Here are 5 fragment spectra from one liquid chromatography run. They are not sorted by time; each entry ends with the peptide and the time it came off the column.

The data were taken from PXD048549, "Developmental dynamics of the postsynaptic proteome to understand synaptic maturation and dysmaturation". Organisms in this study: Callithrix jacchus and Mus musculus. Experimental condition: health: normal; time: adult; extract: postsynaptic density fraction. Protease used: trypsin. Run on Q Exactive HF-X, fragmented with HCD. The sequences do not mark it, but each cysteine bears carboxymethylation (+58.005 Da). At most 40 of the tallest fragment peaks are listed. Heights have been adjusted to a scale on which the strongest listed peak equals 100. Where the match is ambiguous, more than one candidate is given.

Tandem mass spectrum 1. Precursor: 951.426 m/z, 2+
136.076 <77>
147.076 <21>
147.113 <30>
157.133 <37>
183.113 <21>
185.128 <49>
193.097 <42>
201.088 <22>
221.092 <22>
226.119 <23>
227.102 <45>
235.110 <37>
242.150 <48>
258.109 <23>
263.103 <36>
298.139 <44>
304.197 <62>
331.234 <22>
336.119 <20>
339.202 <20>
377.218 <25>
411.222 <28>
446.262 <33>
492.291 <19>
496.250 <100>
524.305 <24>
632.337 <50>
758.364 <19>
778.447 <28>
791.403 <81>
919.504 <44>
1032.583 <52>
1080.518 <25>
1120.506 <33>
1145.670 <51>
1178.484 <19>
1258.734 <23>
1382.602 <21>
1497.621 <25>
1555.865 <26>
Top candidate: LAGYDDFNCNVWDALK (confidence 99%)
Fragment matches:
136.076 immonium Y
147.113 y1+
157.133 a2+
185.128 b2+
242.150 b3+
331.234 y3+
336.119 internal GYD
446.262 y4+
632.337 y5+
1120.506 y9+
1382.602 y11+
1497.621 y12+
Elution time: 221.4 minutes

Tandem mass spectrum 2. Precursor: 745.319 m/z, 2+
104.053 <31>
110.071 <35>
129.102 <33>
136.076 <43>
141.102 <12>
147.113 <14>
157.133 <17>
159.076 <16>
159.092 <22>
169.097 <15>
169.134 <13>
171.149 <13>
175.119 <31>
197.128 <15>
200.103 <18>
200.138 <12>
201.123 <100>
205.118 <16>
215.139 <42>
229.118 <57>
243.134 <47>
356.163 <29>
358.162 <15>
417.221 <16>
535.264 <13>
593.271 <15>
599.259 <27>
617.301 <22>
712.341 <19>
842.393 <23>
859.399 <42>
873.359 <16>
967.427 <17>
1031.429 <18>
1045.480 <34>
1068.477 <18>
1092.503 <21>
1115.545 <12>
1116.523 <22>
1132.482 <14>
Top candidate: DLETGTCIYM[+15.9949]NR (confidence 99%)
Fragment matches:
104.053 immonium M
136.076 immonium Y
175.119 y1+
201.123 a2+
229.118 b2+
358.162 b3+
535.264 y4-CH4SO+
599.259 y4+
712.341 y5+
873.359 y6+
967.427 y8-CH4SO+
1031.429 y8+
1068.477 y9-CH4SO+
1132.482 y9+
Elution time: 175.5 minutes

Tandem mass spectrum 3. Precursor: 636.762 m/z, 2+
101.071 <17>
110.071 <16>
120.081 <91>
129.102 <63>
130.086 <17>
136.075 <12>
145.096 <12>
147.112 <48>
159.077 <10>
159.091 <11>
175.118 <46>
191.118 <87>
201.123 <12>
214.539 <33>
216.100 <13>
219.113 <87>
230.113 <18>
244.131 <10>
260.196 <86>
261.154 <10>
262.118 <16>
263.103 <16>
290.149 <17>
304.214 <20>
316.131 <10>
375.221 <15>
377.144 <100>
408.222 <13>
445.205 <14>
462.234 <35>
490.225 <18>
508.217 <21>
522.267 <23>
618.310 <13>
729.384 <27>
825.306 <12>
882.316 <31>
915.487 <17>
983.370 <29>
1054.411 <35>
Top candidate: AFATGSDDATCR (confidence 99%)
Fragment matches:
120.081 immonium F
175.118 y1+
191.118 a2+
219.113 b2+
230.113 internal ATG
290.149 b3+
508.217 y4+
825.306 y7+
882.316 y8+
983.370 y9+
1054.411 y10+
Elution time: 67.4 minutes

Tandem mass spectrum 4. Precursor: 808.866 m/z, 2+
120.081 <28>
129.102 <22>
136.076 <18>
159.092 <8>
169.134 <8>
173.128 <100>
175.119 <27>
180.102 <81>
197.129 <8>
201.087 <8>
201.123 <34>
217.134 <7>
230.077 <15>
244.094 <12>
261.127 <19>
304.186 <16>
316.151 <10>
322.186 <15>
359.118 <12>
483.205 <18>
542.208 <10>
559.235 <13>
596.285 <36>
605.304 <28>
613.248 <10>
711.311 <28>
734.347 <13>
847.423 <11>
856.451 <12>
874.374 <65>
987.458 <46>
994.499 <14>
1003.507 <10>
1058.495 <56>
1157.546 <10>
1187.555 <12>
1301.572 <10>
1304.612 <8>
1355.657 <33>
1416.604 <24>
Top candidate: SIDNEALYDICFR (confidence 99%)
Fragment matches:
120.081 immonium F
136.076 immonium Y
173.128 a2+
175.119 y1+
201.087 internal EA
201.123 b2+
230.077 internal DN
244.094 internal NE
316.151 b3+
322.186 y2+
359.118 internal DNE
483.205 y3+
542.208 b5-NH3+
559.235 b5+
596.285 y4+
613.248 b6-NH3+
711.311 y5+
874.374 y6+
987.458 y7+
1058.495 y8+
1301.572 y10+
1416.604 y11+
Elution time: 211.8 minutes

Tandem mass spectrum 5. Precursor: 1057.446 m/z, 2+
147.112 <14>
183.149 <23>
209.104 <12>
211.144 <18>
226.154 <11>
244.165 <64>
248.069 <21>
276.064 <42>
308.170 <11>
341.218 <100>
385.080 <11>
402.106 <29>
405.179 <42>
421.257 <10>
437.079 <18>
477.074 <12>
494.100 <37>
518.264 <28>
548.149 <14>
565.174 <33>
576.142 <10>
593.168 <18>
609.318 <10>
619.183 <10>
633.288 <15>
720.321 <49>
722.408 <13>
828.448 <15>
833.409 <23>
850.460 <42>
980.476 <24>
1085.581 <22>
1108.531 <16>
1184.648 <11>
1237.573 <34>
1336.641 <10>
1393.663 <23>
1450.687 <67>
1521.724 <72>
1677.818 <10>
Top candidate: NCCGVAGGVEQFISDICPK (confidence 99%)
Fragment matches:
147.112 y1+
226.154 y2-H2O+
244.165 y2+
248.069 a2+
276.064 b2+
405.179 y3+
437.079 b3+
477.074 b4-NH3+
494.100 b4+
518.264 y4+
565.174 a5+
576.142 b5-NH3+
593.168 b5+
633.288 y5+
720.321 y6+
833.409 y7+
980.476 y8+
1108.531 y9+
1237.573 y10+
1336.641 y11+
1393.663 y12+
1450.687 y13+
1521.724 y14+
1677.818 y16+
Elution time: 226.6 minutes